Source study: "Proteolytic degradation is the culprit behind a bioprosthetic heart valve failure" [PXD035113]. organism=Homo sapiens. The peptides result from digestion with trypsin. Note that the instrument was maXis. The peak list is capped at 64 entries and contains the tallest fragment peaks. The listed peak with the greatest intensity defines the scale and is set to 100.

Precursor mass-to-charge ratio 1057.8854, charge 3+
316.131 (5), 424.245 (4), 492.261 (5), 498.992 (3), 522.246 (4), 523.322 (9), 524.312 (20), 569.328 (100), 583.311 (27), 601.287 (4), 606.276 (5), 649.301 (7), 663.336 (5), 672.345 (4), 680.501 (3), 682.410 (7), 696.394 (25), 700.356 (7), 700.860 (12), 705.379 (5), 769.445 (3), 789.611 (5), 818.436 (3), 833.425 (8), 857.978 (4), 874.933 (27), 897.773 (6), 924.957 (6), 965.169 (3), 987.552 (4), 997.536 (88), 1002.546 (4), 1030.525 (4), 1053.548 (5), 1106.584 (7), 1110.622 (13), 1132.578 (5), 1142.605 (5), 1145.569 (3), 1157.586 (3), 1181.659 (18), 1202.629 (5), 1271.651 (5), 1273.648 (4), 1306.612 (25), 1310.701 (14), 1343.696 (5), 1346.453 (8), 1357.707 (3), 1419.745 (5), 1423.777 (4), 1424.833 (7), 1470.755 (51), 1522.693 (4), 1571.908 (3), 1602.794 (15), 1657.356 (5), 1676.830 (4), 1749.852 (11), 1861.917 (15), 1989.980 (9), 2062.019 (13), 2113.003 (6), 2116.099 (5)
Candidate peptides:
* [+43.0058]-AVLTIDEKGTEAAGAMFLEAIPMSIPPEVK (35%)
* other (65%)
Labelled peaks:
ion	m/z
PMS internal	316.13
b5-H2O	523.32
y5	569.33
b13-NH3++	663.34
y6	682.41
b14++	700.36
b14++ iso1	700.86
y7	769.45
b17++	874.93
y9	997.54
b10-H2O	1053.55
y10	1110.62
y11	1181.66
b12	1271.65
y12	1310.70
y13	1423.78
b15	1470.76
b18	1861.92
b20	2062.02